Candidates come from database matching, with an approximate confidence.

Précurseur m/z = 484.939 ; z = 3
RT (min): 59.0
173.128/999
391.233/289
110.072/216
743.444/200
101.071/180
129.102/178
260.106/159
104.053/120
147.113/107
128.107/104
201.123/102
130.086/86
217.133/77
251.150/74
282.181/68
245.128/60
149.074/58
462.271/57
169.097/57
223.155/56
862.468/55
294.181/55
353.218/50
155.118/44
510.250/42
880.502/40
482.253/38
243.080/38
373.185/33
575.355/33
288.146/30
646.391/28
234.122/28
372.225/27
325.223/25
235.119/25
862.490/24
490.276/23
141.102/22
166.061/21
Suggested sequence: TVMQLHPALAPFK
Probability correct: 99%
Lower-ranked matches: none close
Formula: C68H109N17O16S
Bond coverage: 9 of 12
Observed mass: 1451.795 Da
Order not shown by the fragments: T1-V2, M3-L5
Ion assignments:
* 101.071 = Imm-Q
* 104.053 = Imm-M
* 110.072 = Imm-H
* 129.102 = y1-H2O
* 130.086 = y1-NH3
* 141.102 = internal PA-CO
* 147.113 = y1
* 169.097 = internal PA
* 173.128 = a2
* 201.123 = b2
* 217.133 = internal PF-CO
* 223.155 = internal LH-CO
* 235.119 = internal HP
* 245.128 = internal PF
* 251.150 = internal LH
* 260.106 = internal MQ
* 282.181 = internal PAL
* 294.181 = y2
* 353.218 = internal PALA
* 372.225 = y7++
* 391.233 = y3
* 462.271 = y4
* 510.250 = internal MQLH
* 575.355 = y5
* 646.391 = y6
* 743.444 = y7
* 880.502 = y8

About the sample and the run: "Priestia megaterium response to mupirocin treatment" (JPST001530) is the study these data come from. The sample was sourced from Priestia megaterium NBRC 15308 = ATCC 14581. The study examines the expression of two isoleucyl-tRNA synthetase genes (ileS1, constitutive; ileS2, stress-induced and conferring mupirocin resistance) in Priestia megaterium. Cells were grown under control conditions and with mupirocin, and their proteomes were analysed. Sample details: strain: NBRC 15308 (ATCC 14581). Enzyme: trypsin. The mass spectrometer used for acquisition was Q Exactive.